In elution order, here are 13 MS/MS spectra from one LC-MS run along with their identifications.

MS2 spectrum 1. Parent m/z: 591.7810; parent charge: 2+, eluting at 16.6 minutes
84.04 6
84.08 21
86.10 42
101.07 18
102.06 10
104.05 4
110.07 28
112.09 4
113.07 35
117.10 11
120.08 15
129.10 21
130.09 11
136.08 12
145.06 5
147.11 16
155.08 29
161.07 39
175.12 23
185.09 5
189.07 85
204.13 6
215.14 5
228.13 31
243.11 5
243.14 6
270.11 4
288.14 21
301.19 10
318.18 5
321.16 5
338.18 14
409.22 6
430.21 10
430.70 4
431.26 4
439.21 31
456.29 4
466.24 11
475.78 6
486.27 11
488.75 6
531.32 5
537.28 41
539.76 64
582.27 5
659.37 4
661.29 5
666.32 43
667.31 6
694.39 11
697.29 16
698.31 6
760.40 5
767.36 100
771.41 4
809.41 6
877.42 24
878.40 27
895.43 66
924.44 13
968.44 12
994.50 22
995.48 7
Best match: GMVQTEAQYR
ID confidence: 0.99
Protein's organism: Homo sapiens; Order not fixed by the main ion series: G1-M2
Peak labels: y1+ (175.12) | y2+ (338.18) | y3+ (466.24) | y4+ (537.28) | y5+ (666.32) | y6+ (767.36) | y7+ (895.43) | y8+ (994.50) | b2+ (189.07) | b3+ (288.14) | y2-NH3+ (321.16) | y7-H2O+ (877.42) | y7-NH3+ (878.40) | y7-H2O++ (439.21) | y8-H2O++ (488.75) | a2+ (161.07) | internal VQ (228.13) | immonium E-H2O (84.04) | immonium Q (101.07) | immonium E (102.06) | immonium M (104.05) | immonium R-NH3 (112.09) | immonium Y (136.08)

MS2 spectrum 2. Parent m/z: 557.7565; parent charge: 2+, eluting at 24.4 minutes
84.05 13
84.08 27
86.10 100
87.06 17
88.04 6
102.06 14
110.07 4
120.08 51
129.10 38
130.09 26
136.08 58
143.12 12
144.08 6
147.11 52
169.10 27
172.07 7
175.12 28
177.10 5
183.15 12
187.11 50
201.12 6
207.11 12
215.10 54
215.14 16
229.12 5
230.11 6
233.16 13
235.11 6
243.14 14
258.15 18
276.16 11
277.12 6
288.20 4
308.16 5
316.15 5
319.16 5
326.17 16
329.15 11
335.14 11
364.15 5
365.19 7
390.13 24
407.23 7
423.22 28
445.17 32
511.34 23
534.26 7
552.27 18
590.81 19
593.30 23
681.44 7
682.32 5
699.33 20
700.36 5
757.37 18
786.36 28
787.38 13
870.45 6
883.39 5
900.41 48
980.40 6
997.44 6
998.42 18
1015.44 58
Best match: VDNSFEFEK
ID confidence: 0.99
Protein's organism: Homo sapiens; Order not fixed by the main ion series: none
Peak labels: y1+ (147.11) | y2+ (276.16) | y3+ (423.22) | y4+ (552.27) | y5+ (699.33) | y6+ (786.36) | y7+ (900.41) | y8+ (1015.44) | b2+ (215.10) | b3+ (329.15) | y1-H2O+ (129.10) | y1-NH3+ (130.09) | y2-H2O+ (258.15) | y4-H2O+ (534.26) | y5-NH3+ (682.32) | y7-NH3+ (883.39) | y8-H2O+ (997.44) | y8-NH3+ (998.42) | a2+ (187.11) | internal SF-CO (207.11) | internal SF (235.11) | internal FE (277.12) | internal SFE (364.15) | immonium E-H2O (84.05) | immonium K-NH3 (84.08) | immonium N (87.06) | immonium D (88.04) | immonium E (102.06) | immonium F (120.08)

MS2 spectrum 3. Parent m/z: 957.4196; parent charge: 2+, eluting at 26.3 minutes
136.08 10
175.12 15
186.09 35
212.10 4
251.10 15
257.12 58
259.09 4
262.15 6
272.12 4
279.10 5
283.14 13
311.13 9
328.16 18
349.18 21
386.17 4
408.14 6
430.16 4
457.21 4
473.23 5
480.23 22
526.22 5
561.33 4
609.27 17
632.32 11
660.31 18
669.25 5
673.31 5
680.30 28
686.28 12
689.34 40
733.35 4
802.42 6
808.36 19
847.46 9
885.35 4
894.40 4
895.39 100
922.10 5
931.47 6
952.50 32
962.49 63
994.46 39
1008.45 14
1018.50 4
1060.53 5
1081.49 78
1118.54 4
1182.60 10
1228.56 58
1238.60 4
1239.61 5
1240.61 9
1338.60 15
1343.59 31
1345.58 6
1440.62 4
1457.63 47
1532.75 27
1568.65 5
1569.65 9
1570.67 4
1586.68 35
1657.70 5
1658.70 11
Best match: ANAAENDFSVSQAEMSSR
ID confidence: 0.99
Protein's organism: Homo sapiens; Order not fixed by the main ion series: A1-N2
Peak labels: y1+ (175.12) | y2+ (262.15) | y3+ (349.18) | y4+ (480.23) | y5+ (609.27) | y6+ (680.30) | y7+ (808.36) | y8+ (895.39) | y9+ (994.46) | y10+ (1081.49) | y11+ (1228.56) | y12+ (1343.59) | y13+ (1457.63) | y14+ (1586.68) | y15+ (1657.70) | b2+ (186.09) | b3+ (257.12) | b4+ (328.16) | b5+ (457.21) | b7+ (686.28) | y13-NH3+ (1440.62) | y14-H2O+ (1568.65) | y14-NH3+ (1569.65) | b4-NH3+ (311.13) | b7-NH3+ (669.25) | internal AAE (272.12) | internal NAAE (386.17) | internal AEND (430.16) | y15+ isotope (1658.70)

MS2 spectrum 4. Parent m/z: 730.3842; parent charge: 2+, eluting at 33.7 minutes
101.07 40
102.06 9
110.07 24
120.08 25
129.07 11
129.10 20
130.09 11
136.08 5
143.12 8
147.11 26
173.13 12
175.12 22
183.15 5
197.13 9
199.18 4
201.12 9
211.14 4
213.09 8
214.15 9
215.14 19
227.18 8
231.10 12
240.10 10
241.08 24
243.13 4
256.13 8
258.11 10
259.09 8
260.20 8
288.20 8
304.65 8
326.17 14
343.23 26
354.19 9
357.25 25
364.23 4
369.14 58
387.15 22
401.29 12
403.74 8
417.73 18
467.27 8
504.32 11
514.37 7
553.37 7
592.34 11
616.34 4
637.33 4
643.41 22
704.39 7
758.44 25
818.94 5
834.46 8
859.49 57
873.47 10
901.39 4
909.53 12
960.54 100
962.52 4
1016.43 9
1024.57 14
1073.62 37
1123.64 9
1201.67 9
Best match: EEQLTTDEILIR
ID confidence: 0.99
Protein's organism: Homo sapiens; Order not fixed by the main ion series: none
Peak labels: y1+ (175.12) | y2+ (288.20) | y3+ (401.29) | y4+ (514.37) | y5+ (643.41) | y6+ (758.44) | y7+ (859.49) | y8+ (960.54) | y9+ (1073.62) | y10+ (1201.67) | b2+ (259.09) | b3+ (387.15) | y10-H2O++ (592.34) | b2-H2O+ (241.08) | b3-H2O+ (369.14) | a1+ (102.06) | a2+ (231.10) | internal LT-H2O (197.13) | internal IL-CO (199.18) | internal LT (215.14) | internal IL (227.18) | internal EQ-H2O (240.10) | internal EI (243.13) | internal EQ (258.11) | immonium Q (101.07)

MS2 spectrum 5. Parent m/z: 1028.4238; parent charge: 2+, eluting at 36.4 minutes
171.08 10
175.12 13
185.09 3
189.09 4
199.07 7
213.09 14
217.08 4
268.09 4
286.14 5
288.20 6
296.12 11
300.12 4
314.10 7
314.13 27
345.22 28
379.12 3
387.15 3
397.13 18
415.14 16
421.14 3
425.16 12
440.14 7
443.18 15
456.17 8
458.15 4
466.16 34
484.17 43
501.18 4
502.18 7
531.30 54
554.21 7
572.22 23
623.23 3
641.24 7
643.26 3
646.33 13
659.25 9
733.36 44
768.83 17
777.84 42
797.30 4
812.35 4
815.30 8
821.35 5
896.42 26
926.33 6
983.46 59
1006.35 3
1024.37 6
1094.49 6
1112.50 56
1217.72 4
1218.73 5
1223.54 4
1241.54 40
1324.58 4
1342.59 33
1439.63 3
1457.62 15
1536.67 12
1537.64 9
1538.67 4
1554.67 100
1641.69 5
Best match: (pyro)-QSDTSPDTEESYSDWGLR
ID confidence: 0.99
Protein's organism: Homo sapiens; Order not fixed by the main ion series: Q1-S2
Peak labels: y1+ (175.12) | y2+ (288.20) | y3+ (345.22) | y4+ (531.30) | y5+ (646.33) | y6+ (733.36) | y7+ (896.42) | y8+ (983.46) | y9+ (1112.50) | y10+ (1241.54) | y11+ (1342.59) | y12+ (1457.62) | y13+ (1554.67) | y13++ (777.84) | y14+ (1641.69) | y14++ (821.35) | b2+ (199.07) | b3+ (314.10) | b4+ (415.14) | b5+ (502.18) | b8+ (815.30) | y9-H2O+ (1094.49) | y10-H2O+ (1223.54) | y11-H2O+ (1324.58) | y13-H2O+ (1536.67) | y13-NH3+ (1537.64) | y13-H2O++ (768.83) | y14-H2O++ (812.35) | b4-H2O+ (397.13) | b5-H2O+ (484.17) | b8-H2O+ (797.30) | b9-H2O+ (926.33) | a2+ (171.08) | a4+ (387.15) | internal SP (185.09) | internal TS (189.09) | internal PD (213.09) | internal DT (217.08) | internal TSP (286.14) | internal PDT-H2O (296.12) | internal SPD (300.12) | internal PDT (314.13) | internal PDTE (443.18) | internal PDTEE (572.22) | internal PDTEES (659.25)

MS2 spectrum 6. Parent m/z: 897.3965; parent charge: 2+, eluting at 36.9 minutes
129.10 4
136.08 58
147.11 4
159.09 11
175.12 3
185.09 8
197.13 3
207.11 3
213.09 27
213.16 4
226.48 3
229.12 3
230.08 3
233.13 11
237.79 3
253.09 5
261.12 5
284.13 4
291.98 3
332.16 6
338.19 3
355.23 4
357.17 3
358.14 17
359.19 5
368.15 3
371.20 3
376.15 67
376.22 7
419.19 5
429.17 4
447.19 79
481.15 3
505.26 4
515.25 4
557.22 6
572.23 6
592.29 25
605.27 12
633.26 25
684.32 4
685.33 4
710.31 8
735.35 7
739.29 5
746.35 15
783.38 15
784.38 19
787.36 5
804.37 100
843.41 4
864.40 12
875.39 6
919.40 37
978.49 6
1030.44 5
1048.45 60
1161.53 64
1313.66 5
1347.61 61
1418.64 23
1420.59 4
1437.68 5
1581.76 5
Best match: DPYAWLEDPDSEQTK
ID confidence: 0.99
Protein's organism: Homo sapiens; Order not fixed by the main ion series: D1-P2, P9-D10, Q13-T14
Peak labels: y1+ (147.11) | y3+ (376.22) | y4+ (505.26) | y5+ (592.29) | y7+ (804.37) | y8+ (919.40) | y9+ (1048.45) | y10+ (1161.53) | y11+ (1347.61) | y12+ (1418.64) | b2+ (213.09) | b3+ (376.15) | b4+ (447.19) | b5+ (633.26) | b6+ (746.35) | b7+ (875.39) | y1-H2O+ (129.10) | y3-NH3+ (359.19) | y9-H2O+ (1030.44) | b3-H2O+ (358.14) | b4-H2O+ (429.17) | a2+ (185.09) | a4+ (419.19) | a5+ (605.27) | internal PY-CO (233.13) | internal PY (261.12) | internal PYA (332.16) | internal PDSEQ (557.22) | immonium Y (136.08) | immonium W (159.09)

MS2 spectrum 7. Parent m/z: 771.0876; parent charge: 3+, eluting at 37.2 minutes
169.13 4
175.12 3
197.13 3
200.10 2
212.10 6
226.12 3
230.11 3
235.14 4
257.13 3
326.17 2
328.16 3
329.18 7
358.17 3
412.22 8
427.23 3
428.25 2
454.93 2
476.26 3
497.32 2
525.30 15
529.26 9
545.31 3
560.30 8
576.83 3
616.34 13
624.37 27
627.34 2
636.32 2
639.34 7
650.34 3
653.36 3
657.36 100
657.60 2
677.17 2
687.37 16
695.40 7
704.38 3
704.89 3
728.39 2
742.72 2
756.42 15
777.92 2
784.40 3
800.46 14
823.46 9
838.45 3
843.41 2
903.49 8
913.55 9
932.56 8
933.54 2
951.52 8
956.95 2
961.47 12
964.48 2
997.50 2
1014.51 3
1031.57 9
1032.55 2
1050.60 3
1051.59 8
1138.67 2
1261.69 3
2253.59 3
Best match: PVSQLVAQQVTQQFVPPTQSK with an M+1 precursor
ID confidence: 0.90
Protein's organism: Homo sapiens; Order not fixed by the main ion series: P1-V2, S3-Q4, T11-Q13, P17-K21
Peak labels: y5+ (560.30) | y6+ (657.36) | y6++ (329.18) | y7+ (756.42) | y8+ (903.49) | b2+ (197.13) | b4+ (412.22) | b5+ (525.30) | b6+ (624.37) | b7+ (695.40) | b8+ (823.46) | b9+ (951.52) | b10+ (1050.60) | y6-H2O+ (639.34) | y9-NH3+ (1014.51) | b12-H2O+ (1261.69) | a2+ (169.13) | internal AQ (200.10) | internal TQ-H2O (212.10) | internal TQ (230.11) | internal QQ (257.13) | internal AQQ (328.16) | internal TQQ (358.17) | internal VAQQ (427.23)

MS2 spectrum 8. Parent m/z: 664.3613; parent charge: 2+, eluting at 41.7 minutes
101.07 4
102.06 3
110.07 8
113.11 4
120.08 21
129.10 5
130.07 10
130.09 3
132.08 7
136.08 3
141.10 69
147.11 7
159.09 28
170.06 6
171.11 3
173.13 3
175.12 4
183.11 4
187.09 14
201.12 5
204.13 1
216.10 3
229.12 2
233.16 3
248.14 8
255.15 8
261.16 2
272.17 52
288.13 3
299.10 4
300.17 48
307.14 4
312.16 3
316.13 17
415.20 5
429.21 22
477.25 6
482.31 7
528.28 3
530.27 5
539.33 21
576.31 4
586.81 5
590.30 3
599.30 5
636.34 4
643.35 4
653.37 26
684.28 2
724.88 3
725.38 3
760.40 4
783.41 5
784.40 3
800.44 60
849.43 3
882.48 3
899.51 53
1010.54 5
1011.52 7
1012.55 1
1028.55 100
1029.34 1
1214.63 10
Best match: IWEVFNGPLPR
ID confidence: 0.99
Protein's organism: Homo sapiens; Order not fixed by the main ion series: P8-L9
Peak labels: y1+ (175.12) | y2+ (272.17) | y4+ (482.31) | y5+ (539.33) | y6+ (653.37) | y7+ (800.44) | y8+ (899.51) | y9+ (1028.55) | y10+ (1214.63) | b2+ (300.17) | b3+ (429.21) | b4+ (528.28) | y2-NH3+ (255.15) | y6-NH3+ (636.34) | y7-NH3+ (783.41) | y8-NH3+ (882.48) | y9-H2O+ (1010.54) | y9-NH3+ (1011.52) | y10-NH3++ (599.30) | internal EV-CO (201.12) | internal EV (229.12) | internal WE-CO (288.13) | internal WE (316.13) | internal WEV (415.20) | immonium E (102.06) | immonium F (120.08) | immonium W (159.09)

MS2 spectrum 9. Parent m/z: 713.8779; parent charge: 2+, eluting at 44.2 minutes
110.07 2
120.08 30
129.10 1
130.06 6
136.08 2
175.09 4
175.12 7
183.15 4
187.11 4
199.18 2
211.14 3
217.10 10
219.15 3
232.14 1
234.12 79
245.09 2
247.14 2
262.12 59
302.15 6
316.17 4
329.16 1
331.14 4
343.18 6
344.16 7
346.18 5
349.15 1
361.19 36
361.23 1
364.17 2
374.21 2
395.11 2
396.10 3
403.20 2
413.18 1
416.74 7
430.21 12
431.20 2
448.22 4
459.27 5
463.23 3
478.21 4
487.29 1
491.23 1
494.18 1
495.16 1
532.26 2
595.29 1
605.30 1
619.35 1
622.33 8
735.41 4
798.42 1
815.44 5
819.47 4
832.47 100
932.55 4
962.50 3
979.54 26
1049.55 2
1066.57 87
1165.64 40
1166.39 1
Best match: NFVSFPLYLNGR
ID confidence: 0.99
Protein's organism: Homo sapiens; Order not fixed by the main ion series: N1-F2
Peak labels: y1+ (175.12) | y2+ (232.14) | y3+ (346.18) | y4+ (459.27) | y5+ (622.33) | y6+ (735.41) | y7+ (832.47) | y7++ (416.74) | y8+ (979.54) | y9+ (1066.57) | y10+ (1165.64) | b2+ (262.12) | b3+ (361.19) | b4+ (448.22) | b5+ (595.29) | y3-NH3+ (329.16) | y5-NH3+ (605.30) | y7-NH3+ (815.44) | y8-NH3+ (962.50) | y9-NH3+ (1049.55) | b2-NH3+ (245.09) | b3-H2O+ (343.18) | b3-NH3+ (344.16) | b4-H2O+ (430.21) | b4-NH3+ (431.20) | a2+ (234.12) | internal PL-CO (183.15) | internal VS (187.11) | internal PL (211.14) | internal FV-CO (219.15) | internal FV (247.14) | internal PLY (374.21) | internal PLYL (487.29) | immonium F (120.08) | immonium Y (136.08)

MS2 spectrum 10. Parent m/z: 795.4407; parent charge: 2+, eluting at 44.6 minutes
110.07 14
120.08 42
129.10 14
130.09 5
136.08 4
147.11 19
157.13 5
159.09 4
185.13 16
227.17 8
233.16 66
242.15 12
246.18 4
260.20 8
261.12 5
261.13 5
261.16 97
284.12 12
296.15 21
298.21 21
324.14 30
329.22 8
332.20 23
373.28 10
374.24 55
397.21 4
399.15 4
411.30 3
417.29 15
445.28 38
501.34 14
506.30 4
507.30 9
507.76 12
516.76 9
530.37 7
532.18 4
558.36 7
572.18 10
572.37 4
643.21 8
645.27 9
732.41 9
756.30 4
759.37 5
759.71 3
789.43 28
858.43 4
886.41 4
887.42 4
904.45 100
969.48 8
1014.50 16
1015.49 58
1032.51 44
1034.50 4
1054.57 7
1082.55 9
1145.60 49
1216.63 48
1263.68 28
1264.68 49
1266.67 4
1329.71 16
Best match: FLLALQN(deam)GC(cam)AGALLK
ID confidence: 0.99
Protein's organism: Homo sapiens; Order not fixed by the main ion series: F1-L2, G11-A12
Peak labels: y1+ (147.11) | y2+ (260.20) | y3+ (373.28) | y5+ (501.34) | y6+ (572.37) | y7+ (732.41) | y8+ (789.43) | y9+ (904.45) | y10+ (1032.51) | y10++ (516.76) | y11+ (1145.60) | y12+ (1216.63) | y13+ (1329.71) | b2+ (261.16) | b3+ (374.24) | b4+ (445.28) | b5+ (558.36) | y1-H2O+ (129.10) | y1-NH3+ (130.09) | y9-NH3+ (887.42) | y10-NH3+ (1015.49) | a2+ (233.16) | a4+ (417.29) | a5+ (530.37) | internal LA-CO (157.13) | internal LA (185.13) | internal LL (227.17) | internal LQ (242.15) | internal LLA (298.21) | internal LLAL (411.30) | immonium F (120.08)

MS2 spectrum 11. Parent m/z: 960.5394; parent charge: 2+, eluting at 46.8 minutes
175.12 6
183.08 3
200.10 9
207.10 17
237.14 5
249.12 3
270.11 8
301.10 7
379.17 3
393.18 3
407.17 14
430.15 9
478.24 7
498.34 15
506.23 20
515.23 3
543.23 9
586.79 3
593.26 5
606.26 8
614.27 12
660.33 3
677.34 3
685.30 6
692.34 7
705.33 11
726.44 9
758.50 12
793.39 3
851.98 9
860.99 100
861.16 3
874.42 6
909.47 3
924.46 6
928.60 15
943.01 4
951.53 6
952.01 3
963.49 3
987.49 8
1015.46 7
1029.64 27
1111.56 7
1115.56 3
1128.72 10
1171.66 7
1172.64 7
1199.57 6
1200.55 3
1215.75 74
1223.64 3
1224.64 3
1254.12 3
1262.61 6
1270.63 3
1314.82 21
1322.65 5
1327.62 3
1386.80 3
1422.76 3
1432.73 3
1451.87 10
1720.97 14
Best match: AQPGDHVSVTGIFLPILR
ID confidence: 0.99
Protein's organism: Homo sapiens; Order not fixed by the main ion series: A1-Q2, P3-D5, G11-I12, F13-L14, P15-L17
Peak labels: y1+ (175.12) | y4+ (498.34) | y6+ (758.50) | y8+ (928.60) | y9+ (1029.64) | y10+ (1128.72) | y11+ (1215.75) | y12+ (1314.82) | y13+ (1451.87) | y13++ (726.44) | y16+ (1720.97) | y16++ (860.99) | b2+ (200.10) | b6+ (606.26) | b7+ (705.33) | y16-H2O++ (851.98) | b2-NH3+ (183.08) | b9-NH3+ (874.42) | a7+ (677.34) | p-H2O++ (951.53) | internal HV (237.14) | internal PGD (270.11) | internal PGDH (407.17) | internal PGDHV (506.23)

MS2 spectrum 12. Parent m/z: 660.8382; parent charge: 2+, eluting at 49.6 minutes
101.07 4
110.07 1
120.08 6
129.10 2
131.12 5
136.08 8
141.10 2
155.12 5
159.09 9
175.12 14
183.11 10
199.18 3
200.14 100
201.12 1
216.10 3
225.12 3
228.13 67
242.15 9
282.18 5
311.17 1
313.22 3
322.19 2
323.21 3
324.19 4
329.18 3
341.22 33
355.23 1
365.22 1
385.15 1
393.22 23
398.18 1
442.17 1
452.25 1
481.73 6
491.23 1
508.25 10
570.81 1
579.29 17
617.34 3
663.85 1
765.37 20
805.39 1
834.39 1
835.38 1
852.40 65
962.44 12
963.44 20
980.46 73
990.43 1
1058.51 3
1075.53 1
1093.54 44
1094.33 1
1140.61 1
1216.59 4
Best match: NLIQSWADAFR
ID confidence: 0.99
Protein's organism: Homo sapiens; Order not fixed by the main ion series: N1-L2
Peak labels: y1+ (175.12) | y2+ (322.19) | y3+ (393.22) | y4+ (508.25) | y5+ (579.29) | y6+ (765.37) | y7+ (852.40) | y8+ (980.46) | y9+ (1093.54) | b2+ (228.13) | b3+ (341.22) | y7-H2O+ (834.39) | y8-H2O+ (962.44) | y8-NH3+ (963.44) | y8-H2O++ (481.73) | y9-H2O+ (1075.53) | b3-H2O+ (323.21) | b3-NH3+ (324.19) | b4-NH3+ (452.25) | a2+ (200.14) | a3+ (313.22) | internal QS (216.10) | internal IQ (242.15) | internal IQS-H2O (311.17) | internal IQS (329.18) | internal LIQ (355.23) | immonium Q (101.07) | immonium F (120.08) | immonium W (159.09)

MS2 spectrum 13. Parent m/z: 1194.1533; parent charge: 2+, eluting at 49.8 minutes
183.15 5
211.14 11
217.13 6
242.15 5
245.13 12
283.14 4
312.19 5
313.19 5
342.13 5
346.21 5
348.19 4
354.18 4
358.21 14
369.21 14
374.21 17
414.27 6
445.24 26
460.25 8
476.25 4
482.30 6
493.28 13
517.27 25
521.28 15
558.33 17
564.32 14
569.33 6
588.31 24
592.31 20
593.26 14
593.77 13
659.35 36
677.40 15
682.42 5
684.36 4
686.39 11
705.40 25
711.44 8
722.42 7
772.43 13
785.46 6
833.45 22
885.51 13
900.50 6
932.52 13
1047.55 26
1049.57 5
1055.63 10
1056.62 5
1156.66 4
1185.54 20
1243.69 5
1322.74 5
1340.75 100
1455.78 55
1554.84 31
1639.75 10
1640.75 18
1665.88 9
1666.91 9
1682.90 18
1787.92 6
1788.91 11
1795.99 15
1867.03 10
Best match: FPLYALQVDPSTGLLIAAGGGGAAK
ID confidence: 0.99
Protein's organism: Homo sapiens; Order not fixed by the main ion series: F1-P2, G13-L14, G22-K25
Peak labels: y4+ (346.21) | y6+ (460.25) | y7+ (517.27) | y8+ (588.31) | y9+ (659.35) | y10+ (772.43) | y11+ (885.51) | y13+ (1055.63) | y14+ (1156.66) | y15+ (1243.69) | y16+ (1340.75) | y17+ (1455.78) | y18+ (1554.84) | y19+ (1682.90) | y20+ (1795.99) | y21+ (1867.03) | b2+ (245.13) | b3+ (358.21) | b4+ (521.28) | b5+ (592.31) | b6+ (705.40) | b7+ (833.45) | b8+ (932.52) | b9+ (1047.55) | y16-H2O+ (1322.74) | y19-NH3+ (1665.88) | a2+ (217.13) | a4+ (493.28) | a5+ (564.32) | a6+ (677.40) | internal PL-CO (183.15) | internal PL (211.14) | internal LQ (242.15) | internal ALQ (313.19) | internal LYA (348.19) | internal PLY (374.21) | internal PLYA (445.24) | internal YALQ (476.25) | internal PLYAL (558.33) | internal PSTGLL (569.33) | internal PLYALQ (686.39)

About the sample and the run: Organism(s): Homo sapiens. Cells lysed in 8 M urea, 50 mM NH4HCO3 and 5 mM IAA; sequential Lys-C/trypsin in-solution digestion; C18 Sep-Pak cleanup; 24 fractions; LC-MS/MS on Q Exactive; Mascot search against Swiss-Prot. Sample details: run type: fraction series; strain: Hep3B; material: cells; health: hepatocellular carcinoma; method: Q Exactive, data-dependent LC-MS/MS; fraction: fraction 19. Acquired with HCD fragmentation.